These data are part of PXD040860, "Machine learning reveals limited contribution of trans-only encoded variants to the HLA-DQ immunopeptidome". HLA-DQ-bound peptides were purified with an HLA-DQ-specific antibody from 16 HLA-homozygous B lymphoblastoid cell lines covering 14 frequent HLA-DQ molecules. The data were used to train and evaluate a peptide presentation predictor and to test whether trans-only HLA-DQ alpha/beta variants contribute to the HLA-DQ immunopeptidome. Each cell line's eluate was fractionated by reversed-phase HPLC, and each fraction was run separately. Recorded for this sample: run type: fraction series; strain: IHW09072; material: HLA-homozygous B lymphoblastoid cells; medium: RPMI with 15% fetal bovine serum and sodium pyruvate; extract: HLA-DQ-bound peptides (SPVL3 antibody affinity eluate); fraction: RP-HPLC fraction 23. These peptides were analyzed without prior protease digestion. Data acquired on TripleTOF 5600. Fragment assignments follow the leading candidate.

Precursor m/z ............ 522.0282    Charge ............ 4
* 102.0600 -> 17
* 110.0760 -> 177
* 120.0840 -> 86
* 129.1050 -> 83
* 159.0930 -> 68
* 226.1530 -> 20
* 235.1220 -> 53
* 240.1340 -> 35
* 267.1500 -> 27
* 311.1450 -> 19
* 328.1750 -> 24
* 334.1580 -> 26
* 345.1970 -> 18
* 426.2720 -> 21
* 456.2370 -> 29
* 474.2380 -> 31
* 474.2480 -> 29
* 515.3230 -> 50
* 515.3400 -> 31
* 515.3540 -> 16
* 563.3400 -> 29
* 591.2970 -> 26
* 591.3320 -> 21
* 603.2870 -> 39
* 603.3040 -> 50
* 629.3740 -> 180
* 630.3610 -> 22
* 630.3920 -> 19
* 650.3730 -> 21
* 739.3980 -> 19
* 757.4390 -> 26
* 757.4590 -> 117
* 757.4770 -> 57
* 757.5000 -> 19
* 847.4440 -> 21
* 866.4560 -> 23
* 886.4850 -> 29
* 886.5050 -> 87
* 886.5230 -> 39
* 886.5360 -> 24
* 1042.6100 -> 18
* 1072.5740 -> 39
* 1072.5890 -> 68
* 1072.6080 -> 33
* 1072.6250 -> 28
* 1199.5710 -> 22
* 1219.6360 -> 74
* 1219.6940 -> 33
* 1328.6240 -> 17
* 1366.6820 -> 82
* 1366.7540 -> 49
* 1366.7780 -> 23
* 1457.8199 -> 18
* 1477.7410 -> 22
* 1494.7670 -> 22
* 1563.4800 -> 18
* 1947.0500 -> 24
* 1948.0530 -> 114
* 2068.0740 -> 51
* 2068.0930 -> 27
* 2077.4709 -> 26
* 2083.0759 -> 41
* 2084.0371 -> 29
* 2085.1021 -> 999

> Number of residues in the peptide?
Its length is 17 residues.

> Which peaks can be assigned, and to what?
imm. W = 159.0930, b2 = 235.1220, b3-H2O = 345.1970, b4-H2O = 474.2480, y5 = 515.3230, b9-H2O++ = 591.2970, b5 = 591.3320, y6 = 629.3740, y7 = 757.4590, b7 = 866.4560, y8 = 886.5050, y9 = 1072.5890, y10 = 1219.6360, b10 = 1328.6240, y12-NH3 = 1477.7410, y12 = 1494.7670, y16 = 1948.0530, p = 2085.1021

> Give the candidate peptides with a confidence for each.
#1 HPKEVQFFWEKNGRLLG 0.99

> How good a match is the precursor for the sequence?
Calc. m/z 522.0312, error -5.7 ppm.

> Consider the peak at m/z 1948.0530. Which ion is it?
That peak, m/z 1948.0530, is y16: the last 16 residues (PKEVQFFWEKNGRLLG), charge 1+.

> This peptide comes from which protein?
B-cell receptor CD22 (CD22, P20273), residues 535 to 551.

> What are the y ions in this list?
y5, y6, y7, y8, y9, y10, y12 and y16.